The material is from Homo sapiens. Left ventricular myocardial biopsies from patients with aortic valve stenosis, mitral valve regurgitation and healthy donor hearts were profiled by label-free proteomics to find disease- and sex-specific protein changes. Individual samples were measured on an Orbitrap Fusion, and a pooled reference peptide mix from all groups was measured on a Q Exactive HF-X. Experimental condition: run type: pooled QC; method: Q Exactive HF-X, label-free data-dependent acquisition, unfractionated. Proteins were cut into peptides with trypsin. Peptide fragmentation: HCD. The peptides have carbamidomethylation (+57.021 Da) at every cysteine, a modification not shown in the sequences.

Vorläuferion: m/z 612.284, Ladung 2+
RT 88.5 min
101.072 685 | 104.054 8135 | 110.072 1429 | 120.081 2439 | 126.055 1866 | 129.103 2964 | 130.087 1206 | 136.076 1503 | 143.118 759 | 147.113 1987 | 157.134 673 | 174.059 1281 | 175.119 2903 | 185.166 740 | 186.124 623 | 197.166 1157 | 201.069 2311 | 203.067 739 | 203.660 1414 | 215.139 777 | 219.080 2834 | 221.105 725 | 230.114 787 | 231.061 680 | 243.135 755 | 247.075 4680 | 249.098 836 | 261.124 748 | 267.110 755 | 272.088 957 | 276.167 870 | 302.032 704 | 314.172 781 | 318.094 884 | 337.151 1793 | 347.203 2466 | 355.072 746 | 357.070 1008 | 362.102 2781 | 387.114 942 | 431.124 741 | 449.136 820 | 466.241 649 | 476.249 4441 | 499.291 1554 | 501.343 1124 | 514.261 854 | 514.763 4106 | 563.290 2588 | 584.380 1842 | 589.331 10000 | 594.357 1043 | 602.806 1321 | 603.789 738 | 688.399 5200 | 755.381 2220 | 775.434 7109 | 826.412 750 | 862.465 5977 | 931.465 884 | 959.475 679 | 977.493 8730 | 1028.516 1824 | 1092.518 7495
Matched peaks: 175.119 = y1 +R | 276.167 = y2 +T | 347.203 = y3 +A | 476.249 = y4 +E | 589.331 = y5 +L | 688.399 = y6 +V | 775.434 = y7 +S | 862.465 = y8 +S | 977.493 = y9 +D | 1092.518 = y10 +D | 247.075 = b2 +MD | 362.102 = b3 +D | 449.136 = b4 +S | 959.475 = y9-H2O | 431.124 = b4-H2O | 219.080 = a2 | 203.067 = internal DS | 215.139 = internal LE-CO | 231.061 = internal DD | 243.135 = internal LE | 314.172 = internal LEA | 318.094 = internal DDS | 104.054 = Imm-M
Match: MDDSSVLEATR
Confidence: 99%
Other candidates: none in contention
Mods: none | Formula: C48H82N14O21S | Theoretical neutral mass: 1222.5500 Da | Intensity explained: 60% | Bonds covered: 10 of 10 | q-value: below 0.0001 | Observed mass: 1222.553 Da | Stretches of unproven order: none